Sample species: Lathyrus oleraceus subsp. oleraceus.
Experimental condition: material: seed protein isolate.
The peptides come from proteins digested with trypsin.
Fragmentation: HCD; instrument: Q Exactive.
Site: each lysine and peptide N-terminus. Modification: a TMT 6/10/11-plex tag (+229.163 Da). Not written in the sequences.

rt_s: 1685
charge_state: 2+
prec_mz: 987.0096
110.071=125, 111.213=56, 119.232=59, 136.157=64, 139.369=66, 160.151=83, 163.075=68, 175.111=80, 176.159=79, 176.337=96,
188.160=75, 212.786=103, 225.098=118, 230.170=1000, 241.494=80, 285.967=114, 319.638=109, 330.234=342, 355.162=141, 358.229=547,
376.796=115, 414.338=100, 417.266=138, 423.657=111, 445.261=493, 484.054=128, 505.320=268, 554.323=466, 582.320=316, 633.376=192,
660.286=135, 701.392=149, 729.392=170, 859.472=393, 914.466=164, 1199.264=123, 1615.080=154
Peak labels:
505.32	y2
633.38	y3
859.47	y5
358.23	b1
445.26	b2
582.32	b3
729.39	b4
914.47	b6
330.23	a1
417.27	a2
554.32	a3
701.39	a4
225.10	int. SH
355.16	int. PEQ
110.07	immonium H
230.17	intact tag
Top hit: QSHFANAEPEQKE
Certainty: very strong
Other contenders: none found
Formula: C80[13C]8H135N21[15N]2O28
Mass error: -0.5 ppm
Matched intensity: 72%
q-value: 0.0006
Taxon: Pisum sativum
Order not shown by the fragments: A5-N6, A7-E8, P9-E10, K12-E13